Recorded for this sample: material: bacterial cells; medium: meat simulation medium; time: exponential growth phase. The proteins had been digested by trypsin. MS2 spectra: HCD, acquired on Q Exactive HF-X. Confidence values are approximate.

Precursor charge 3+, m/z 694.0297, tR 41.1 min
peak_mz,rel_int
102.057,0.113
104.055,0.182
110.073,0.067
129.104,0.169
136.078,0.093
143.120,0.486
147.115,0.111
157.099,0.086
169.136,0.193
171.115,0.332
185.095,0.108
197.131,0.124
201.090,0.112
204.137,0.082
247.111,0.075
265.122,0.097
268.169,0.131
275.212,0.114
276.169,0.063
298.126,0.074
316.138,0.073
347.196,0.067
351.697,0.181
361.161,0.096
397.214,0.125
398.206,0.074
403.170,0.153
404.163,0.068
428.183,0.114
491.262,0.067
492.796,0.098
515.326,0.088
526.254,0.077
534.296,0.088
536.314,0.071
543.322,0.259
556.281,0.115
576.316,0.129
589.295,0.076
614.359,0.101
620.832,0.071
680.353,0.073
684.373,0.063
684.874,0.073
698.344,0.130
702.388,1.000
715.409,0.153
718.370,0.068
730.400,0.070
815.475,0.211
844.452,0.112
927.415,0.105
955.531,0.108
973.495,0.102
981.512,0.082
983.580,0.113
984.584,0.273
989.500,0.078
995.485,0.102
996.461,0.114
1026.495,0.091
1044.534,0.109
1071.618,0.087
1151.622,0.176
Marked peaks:
543.32: y5
129.10: y1-H2O
715.41: y7
102.06: imm(E)
844.45: y8
147.12: y1
1044.53: y10
973.50: y9
614.36: y6
620.83: y12^2+
347.20: y3
Best candidate: AAPVAEETAPVAEETAPVAEK (0.90)
Molecular formula: C90H146N22O34; Monoisotopic mass: 2079.0372 Da; Matched intensity: 16%; Protein: Endopeptidase p60 (CNY62_03815, A0A1D2L2U8); Organism: Brochothrix thermosphacta; Observed mass: 2079.067 Da; Residues the ladder does not order: A1-A9, P10-V11, P17-V18, A19-E20
Likely co-fragmented peptide: SPMSPWGKPTLGK (2+), giving b2 185.10, y2 204.14, b3 316.14, b4 403.17, y5 515.33, y9 983.58